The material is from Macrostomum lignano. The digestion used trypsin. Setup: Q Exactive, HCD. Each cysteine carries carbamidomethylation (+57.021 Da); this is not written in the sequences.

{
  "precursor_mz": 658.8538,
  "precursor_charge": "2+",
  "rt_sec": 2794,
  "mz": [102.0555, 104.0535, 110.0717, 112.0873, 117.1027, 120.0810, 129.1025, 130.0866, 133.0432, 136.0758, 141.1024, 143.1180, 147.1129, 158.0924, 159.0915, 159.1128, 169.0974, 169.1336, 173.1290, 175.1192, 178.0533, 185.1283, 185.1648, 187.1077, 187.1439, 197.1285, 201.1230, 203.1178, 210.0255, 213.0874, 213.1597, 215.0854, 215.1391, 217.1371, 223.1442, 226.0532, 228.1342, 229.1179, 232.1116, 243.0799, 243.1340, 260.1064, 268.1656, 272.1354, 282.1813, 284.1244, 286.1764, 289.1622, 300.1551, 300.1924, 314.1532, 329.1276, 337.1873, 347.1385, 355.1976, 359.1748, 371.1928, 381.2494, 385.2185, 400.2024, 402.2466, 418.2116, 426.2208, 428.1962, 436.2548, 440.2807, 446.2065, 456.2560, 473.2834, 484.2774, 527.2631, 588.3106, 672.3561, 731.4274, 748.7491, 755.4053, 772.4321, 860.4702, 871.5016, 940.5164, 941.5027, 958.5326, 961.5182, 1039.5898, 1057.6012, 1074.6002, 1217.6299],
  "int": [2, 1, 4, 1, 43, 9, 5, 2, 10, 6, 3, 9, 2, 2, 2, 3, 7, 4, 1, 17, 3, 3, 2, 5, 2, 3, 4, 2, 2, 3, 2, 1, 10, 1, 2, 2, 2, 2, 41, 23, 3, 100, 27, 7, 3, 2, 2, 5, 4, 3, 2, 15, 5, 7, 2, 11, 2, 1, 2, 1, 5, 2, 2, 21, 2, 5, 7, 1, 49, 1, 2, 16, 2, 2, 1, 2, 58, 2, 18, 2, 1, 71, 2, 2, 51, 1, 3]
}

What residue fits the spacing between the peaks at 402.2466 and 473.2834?
That is a gap of 71.0368, so it matches alanine (A) (residue mass 71.0371).

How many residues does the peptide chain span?
A total of 12 residues.

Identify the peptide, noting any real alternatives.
{"VCVSVLADALNR": "high"}

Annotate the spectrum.
260.1064 b2, 958.5326 y9, 772.4321 y7, 1057.6012 y10, 473.2834 y4, 232.1116 a2, 268.1656 int(VSV-H2O), 428.1962 b4-H2O, 871.5016 y8, 175.1192 y1, 588.3106 y5, 329.1276 int(CVS-H2O), 359.1748 b3, 133.0432 immonium C(cam), 169.0974 int(VS-H2O), 446.2065 b4, 347.1385 int(CVS), 272.1354 y2-NH3, 402.2466 y3, 187.1077 int(VS), 289.1622 y2, 300.1551 int(LAD), 300.1924 int(SVL), 1217.6299 y11, 159.1128 int(VS-CO), 282.1813 int(SVL-H2O), 185.1283 int(LA), 213.1597 int(VL), 755.4053 y7-NH3, 185.1648 int(VL-CO), 436.2548 y8^2, 158.0924 y1-NH3, 286.1764 int(VSV), 940.5164 y9-H2O, 1039.5898 y10-H2O, 371.1928 int(LADA), 385.2185 y3-NH3, 418.2116 a4, 527.2631 b5-H2O, 228.1342 int(LN), 112.0873 immonium R-NH3, 456.2560 y4-NH3, 941.5027 y9-NH3
Likely interfering peptide: EILTESVEGVLK (2+, m/z 658.87): 147.1129 y1, 243.1340 b2, 731.4274 y7, 860.4702 y8, 961.5182 y9, 1074.6002 y10